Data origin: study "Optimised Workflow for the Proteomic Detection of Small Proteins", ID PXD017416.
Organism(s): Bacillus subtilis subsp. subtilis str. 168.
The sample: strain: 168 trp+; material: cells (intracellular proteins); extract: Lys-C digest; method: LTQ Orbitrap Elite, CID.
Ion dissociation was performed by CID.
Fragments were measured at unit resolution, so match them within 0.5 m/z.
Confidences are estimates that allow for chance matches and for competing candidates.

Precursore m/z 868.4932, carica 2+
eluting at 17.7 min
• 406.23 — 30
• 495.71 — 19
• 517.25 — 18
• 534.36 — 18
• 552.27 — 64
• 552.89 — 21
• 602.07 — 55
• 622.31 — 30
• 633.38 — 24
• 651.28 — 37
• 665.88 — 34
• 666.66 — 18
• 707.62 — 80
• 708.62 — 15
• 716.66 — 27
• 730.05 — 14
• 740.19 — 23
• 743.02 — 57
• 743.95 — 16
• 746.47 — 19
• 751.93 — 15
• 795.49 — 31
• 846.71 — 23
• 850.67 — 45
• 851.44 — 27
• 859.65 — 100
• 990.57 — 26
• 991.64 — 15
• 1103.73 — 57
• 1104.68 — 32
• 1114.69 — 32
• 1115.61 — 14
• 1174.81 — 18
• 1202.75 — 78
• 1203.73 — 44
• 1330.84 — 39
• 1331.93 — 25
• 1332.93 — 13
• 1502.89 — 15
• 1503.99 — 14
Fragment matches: 406.23 y4+ | 495.71 b10++ | 517.25 y5-NH3+ | 534.36 y5+ | 552.27 b11++ | 602.07 b12++ | 622.31 b6+ | 633.38 y6+ | 665.88 b13++ | 716.66 b14++ | 740.19 y14++ | 746.47 y7+ | 751.93 b15++ | 795.49 b16++ | 859.65 precursor-H2O++ | 990.57 b10+ | 991.64 b10+ iso1 | 1103.73 b11+ | 1104.68 b11+ iso1 | 1114.69 y11+ | 1115.61 y11+ iso1 | 1202.75 b12+ | 1203.73 b12+ iso1 | 1330.84 b13+ | 1331.93 b13+ iso1 | 1502.89 b15+ | 1503.99 b15+ iso1
Peptide candidates:
1. SGIHARPATVLVQTASK | 99%
Mods: none
Monoisotopic mass: 1734.9741 Da
Error: -1.3 ppm
Share of listed intensity explained: 70%
Bond coverage: 9 of 16
Organism: Bacillus subtilis
Cleavage: one end was not made by the enzyme
Stretches of unproven order: S1-I3, H4-R6, P7-V10